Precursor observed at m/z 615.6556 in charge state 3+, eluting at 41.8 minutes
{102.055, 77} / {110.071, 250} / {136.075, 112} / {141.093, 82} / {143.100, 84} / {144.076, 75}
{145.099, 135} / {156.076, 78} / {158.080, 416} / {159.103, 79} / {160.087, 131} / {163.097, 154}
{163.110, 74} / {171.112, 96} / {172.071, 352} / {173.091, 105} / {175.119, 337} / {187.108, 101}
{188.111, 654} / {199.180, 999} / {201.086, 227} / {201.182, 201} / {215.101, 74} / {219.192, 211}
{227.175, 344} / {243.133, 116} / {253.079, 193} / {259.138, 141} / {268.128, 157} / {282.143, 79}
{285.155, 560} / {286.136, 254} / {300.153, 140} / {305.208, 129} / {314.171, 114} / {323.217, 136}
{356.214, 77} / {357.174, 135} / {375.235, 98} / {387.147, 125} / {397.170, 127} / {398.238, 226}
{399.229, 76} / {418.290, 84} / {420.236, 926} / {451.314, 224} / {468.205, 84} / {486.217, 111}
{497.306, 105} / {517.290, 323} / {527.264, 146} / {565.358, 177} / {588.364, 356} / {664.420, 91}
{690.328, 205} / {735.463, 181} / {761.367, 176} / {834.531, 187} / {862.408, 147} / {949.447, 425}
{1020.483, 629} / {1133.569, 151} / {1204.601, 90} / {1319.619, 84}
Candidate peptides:
1. IIEAVDAIASTAYSHQR (prob. 0.99)
Mods: none
Cleavages seen: 12 of 16
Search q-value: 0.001
Measured neutral mass: 1843.945 Da
Order not fixed by the main ion series: A4-V5, S14-Q16
Peak assignments: 102.055 [immonium E], 110.071 [immonium H], 136.075 [immonium Y], 175.119 [y1], 199.180 [a2], 227.175 [b2], 282.143 [int. EAV-H2O], 286.136 [int. AVD], 300.153 [int. EAV], 314.171 [int. IEA], 356.214 [b3], 357.174 [int. AVDA], 527.264 [y4], 690.328 [y5], 761.367 [y6], 862.408 [y7], 949.447 [y8], 1020.483 [y9], 1133.569 [y10], 1204.601 [y11], 1319.619 [y12]

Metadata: This one is from Penaeus vannamei. Sample conditions: material: hepatopancreas; treatment: white spot syndrome virus infection; time: 12 h post infection. The digesting enzyme was trypsin. The mass spectrometer was Q Exactive HF.